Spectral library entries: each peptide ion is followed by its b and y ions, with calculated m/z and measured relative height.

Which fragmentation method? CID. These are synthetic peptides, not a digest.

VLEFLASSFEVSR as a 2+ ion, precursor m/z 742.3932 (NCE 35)
-----
213.160/0.020 b(2)
262.151/0.160 y(2)
342.202/0.100 b(3)
361.219/0.160 y(3)
362.685/0.030 y(6)++
441.719/0.020 y(8)++
489.271/0.190 b(4)
490.262/0.330 y(4)
498.261/0.030 y(9)++
571.796/0.040 y(10)++
602.355/0.430 b(5)
636.317/0.150 y(11)++
637.330/0.480 y(5)
673.392/0.590 b(6)
692.859/0.040 y(12)++
724.362/0.850 y(6)
760.424/0.100 b(7)
811.394/0.960 y(7)
847.456/0.140 b(8)
882.432/1.000 y(8)
994.524/0.080 b(9)
995.516/0.310 y(9)
1123.567/0.160 b(10)
1142.584/0.240 y(10)
1222.635/0.220 b(11)
1271.627/0.140 y(11)
1309.667/0.070 b(12)
-----

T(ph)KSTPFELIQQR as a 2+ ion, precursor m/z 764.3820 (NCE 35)
-----
303.178/0.100 y(2)
310.116/0.050 b(2)
397.148/0.020 b(3)
431.236/0.410 y(3)
436.184/0.030 b(7)++
467.261/0.030 y(7)++
498.196/0.050 b(4)
515.788/0.020 y(8)++
544.320/0.270 y(4)
549.268/0.010 b(9)++
566.311/0.120 y(9)++
595.249/0.040 b(5)
609.828/0.030 y(10)++
613.297/0.040 b(10)++
657.404/0.300 y(5)
673.875/0.720 y(11)++
677.326/0.060 b(11)++
742.317/0.180 b(6)
786.447/0.100 y(6)
871.360/0.050 b(7)
933.515/0.020 y(7)
984.444/0.040 b(8)
1030.568/0.720 y(8)
1097.528/0.080 b(9)
1131.616/1.000 y(9)
1218.648/0.850 y(10)
1225.586/0.040 b(10)
1353.645/0.020 b(11)
-----

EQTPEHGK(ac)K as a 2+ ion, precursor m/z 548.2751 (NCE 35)
-----
258.108/0.170 b(2)
317.218/0.080 y(2)
359.156/0.210 b(3)
369.201/0.240 y(6)++
374.240/0.210 y(3)
390.170/0.030 b(7)++
419.725/0.140 y(7)++
475.222/0.150 b(8)++
483.754/0.180 y(8)++
511.299/0.230 y(4)
585.251/0.100 b(5)
640.341/0.200 y(5)
722.310/0.140 b(6)
737.394/1.000 y(6)
779.332/0.020 b(7)
838.442/0.600 y(7)
949.437/0.130 b(8)
966.500/0.050 y(8)
-----

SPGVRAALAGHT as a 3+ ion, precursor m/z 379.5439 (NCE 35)
-----
129.066/0.014 y(2)++
185.092/0.110 b(2)
242.114/0.027 b(3)
249.637/0.027 y(5)++
314.146/0.027 y(3)
320.182/0.110 b(7)++
385.183/0.027 y(4)
398.725/0.055 y(8)++
412.243/0.027 b(9)++
448.259/0.082 y(9)++
476.770/1.000 y(10)++
498.267/0.055 y(5)
509.283/0.068 b(11)++
525.296/0.192 y(11)++
639.357/0.027 b(7)
640.341/0.014 y(7)
-----

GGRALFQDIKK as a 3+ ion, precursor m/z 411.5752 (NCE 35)
-----
147.113/0.059 y(1)
194.650/0.176 y(3)++
228.140/0.118 b(5)++
252.163/0.059 y(4)++
275.208/0.118 y(2)
301.674/0.294 b(6)++
316.192/0.118 y(5)++
342.188/0.118 b(4)
365.703/0.294 b(7)++
388.292/0.353 y(3)
389.727/0.529 y(6)++
423.217/0.118 b(8)++
455.272/0.529 b(5)
481.787/0.118 y(8)++
503.319/1.000 y(4)
543.806/0.588 b(10)++
559.838/0.529 y(9)++
602.341/0.412 b(6)
631.377/0.353 y(5)
778.446/0.059 y(6)
845.426/0.118 b(8)
958.510/0.118 b(9)
-----

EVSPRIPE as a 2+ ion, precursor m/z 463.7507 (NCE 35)
-----
229.118/0.111 b(2)
245.113/1.000 y(2)
285.156/0.028 b(5)++
306.179/0.528 y(5)++
316.150/0.083 b(3)
341.698/0.056 b(6)++
349.695/0.472 y(6)++
358.197/0.167 y(3)
390.224/0.083 b(7)++
399.229/0.222 y(7)++
413.203/0.250 b(4)
514.298/0.111 y(4)
611.351/0.500 y(5)
682.388/0.056 b(6)
698.383/0.417 y(6)
-----

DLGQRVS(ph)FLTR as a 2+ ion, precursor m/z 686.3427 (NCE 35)
-----
229.118/0.010 b(2)
276.167/0.030 y(2)
286.140/0.010 b(3)
389.251/0.050 y(3)
401.697/0.010 y(6)++
414.198/0.020 b(4)
479.747/0.020 y(7)++
536.319/0.220 y(4)
543.776/0.010 y(8)++
548.763/0.020 b(9)++
570.299/0.100 b(5)
572.287/0.110 y(9)++
599.287/0.030 b(10)++
628.829/1.000 y(10)++
669.368/0.340 b(6)
703.317/0.100 y(5)
802.386/0.020 y(6)
836.366/0.020 b(7)
983.435/0.030 b(8)
1096.519/0.030 b(9)
1197.566/0.020 b(10)
-----

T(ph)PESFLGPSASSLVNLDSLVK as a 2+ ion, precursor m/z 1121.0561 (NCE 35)
-----
359.265/0.010 y(3)
408.117/0.030 b(3)
446.297/0.110 y(4)
495.149/0.020 b(4)
544.322/0.110 y(10)++
561.324/0.120 y(5)
587.838/0.020 y(11)++
623.356/0.010 y(12)++
642.217/0.050 b(5)
674.408/0.070 y(6)
715.398/0.180 y(14)++
743.909/0.110 y(15)++
755.301/0.030 b(6)
788.451/0.400 y(7)
800.451/0.100 y(16)++
812.323/0.030 b(7)
873.985/0.040 y(17)++
887.520/0.250 y(8)
909.375/0.060 b(8)
917.501/0.610 y(18)++
982.023/0.080 y(19)++
996.407/0.040 b(9)
1000.604/0.120 y(9)
1030.549/0.170 y(20)++
1067.444/0.040 b(10)
1087.636/0.190 y(10)
1154.477/0.010 b(11)
1174.668/0.380 y(11)
1241.509/0.030 b(12)
1245.705/0.150 y(12)
1332.737/0.040 y(13)
1354.593/0.030 b(13)
1429.790/0.710 y(14)
1453.661/0.050 b(14)
1486.811/1.000 y(15)
1567.704/0.020 b(15)
1599.895/0.310 y(16)
1680.788/0.020 b(16)
1746.964/0.060 y(17)
1795.815/0.020 b(17)
1833.996/0.160 y(18)
-----

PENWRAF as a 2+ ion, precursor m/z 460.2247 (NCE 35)
-----
166.086/0.060 y(1)
227.103/0.310 b(2)
237.123/0.020 y(2)
290.156/0.140 y(4)++
341.146/0.090 b(3)
342.167/0.140 b(5)++
347.177/0.010 y(5)++
377.685/0.220 b(6)++
393.224/0.090 y(3)
411.698/0.010 y(6)++
527.225/0.010 b(4)
579.304/0.170 y(4)
683.326/0.040 b(5)
693.347/1.000 y(5)
754.363/0.090 b(6)
822.389/0.260 y(6)
-----

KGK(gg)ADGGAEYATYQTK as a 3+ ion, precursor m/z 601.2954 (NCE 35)
-----
248.160/0.060 y(2)
336.177/0.020 b(6)++
356.187/0.020 y(6)++
376.219/0.100 y(3)
400.206/0.130 b(8)++
428.262/0.020 b(3)
437.719/0.200 y(7)++
464.728/0.630 b(9)++
499.299/0.050 b(4)
502.240/0.020 y(8)++
537.759/0.170 y(9)++
539.282/0.260 y(4)
546.259/1.000 b(10)++
581.778/0.560 b(11)++
594.780/0.090 y(11)++
614.326/0.090 b(5)
632.302/0.280 b(12)++
640.330/0.580 y(5)
652.294/0.010 y(12)++
671.347/0.020 b(6)
711.367/0.580 y(6)
713.833/0.090 b(13)++
728.369/0.050 b(7)
777.863/0.160 b(14)++
799.406/0.150 b(8)
828.387/0.120 b(15)++
837.392/0.060 y(15)++
874.430/0.320 y(7)
928.448/0.210 b(9)
1003.473/0.060 y(8)
1091.512/0.020 b(10)
-----

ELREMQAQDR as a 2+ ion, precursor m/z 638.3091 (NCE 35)
-----
399.235/0.030 b(3)
418.204/0.020 y(3)
489.242/0.060 y(4)
493.740/0.030 b(8)++
517.246/0.030 y(8)++
528.278/0.020 b(4)
573.788/1.000 y(9)++
617.300/0.060 y(5)
659.318/0.020 b(5)
748.341/0.080 y(6)
787.377/0.040 b(6)
858.414/0.030 b(7)
877.383/0.080 y(7)
986.472/0.040 b(8)
1101.499/0.220 b(9)
-----

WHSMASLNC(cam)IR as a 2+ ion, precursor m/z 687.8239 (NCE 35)
-----
288.203/0.040 y(2)
307.131/0.080 b(5)++
324.146/0.670 b(2)
411.178/0.120 b(3)
448.234/0.040 y(3)
482.739/0.010 y(8)++
542.218/0.070 b(4)
544.226/0.030 b(9)++
562.277/0.120 y(4)
594.784/0.300 y(10)++
600.768/0.010 b(10)++
613.255/0.140 b(5)
675.361/0.070 y(5)
700.287/0.020 b(6)
762.393/0.220 y(6)
813.371/0.050 b(7)
833.430/0.170 y(7)
927.414/0.020 b(8)
964.470/0.210 y(8)
1051.502/1.000 y(9)
1087.445/0.040 b(9)
1200.529/0.070 b(10)
-----

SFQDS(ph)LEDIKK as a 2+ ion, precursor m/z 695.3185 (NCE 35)
-----
235.108/0.230 b(2)
275.208/0.510 y(2)
363.166/0.380 b(3)
373.226/0.170 y(6)++
388.292/0.720 y(3)
456.726/0.090 y(7)++
478.193/0.610 b(4)
503.319/0.840 y(4)
514.239/0.110 y(8)++
578.268/0.070 y(9)++
622.266/0.050 b(10)++
632.361/0.740 y(5)
651.802/0.400 y(10)++
745.445/0.520 y(6)
758.276/0.050 b(6)
887.318/0.130 b(7)
912.444/1.000 y(7)
1002.345/0.550 b(8)
1027.471/0.380 y(8)
1115.429/0.200 b(9)
1155.529/0.060 y(9)
1243.524/0.240 b(10)
1302.598/0.020 y(10)
-----

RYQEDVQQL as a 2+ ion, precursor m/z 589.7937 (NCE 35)
-----
260.160/0.140 y(2)
388.219/0.120 y(3)
396.188/0.160 b(6)++
448.230/0.060 b(3)
460.217/0.250 b(7)++
487.287/0.020 y(4)
524.246/1.000 b(8)++
577.273/0.060 b(4)
602.314/0.010 y(5)
692.300/0.120 b(5)
731.357/0.020 y(6)
791.368/0.490 b(6)
919.427/0.480 b(7)
1047.485/0.030 b(8)
-----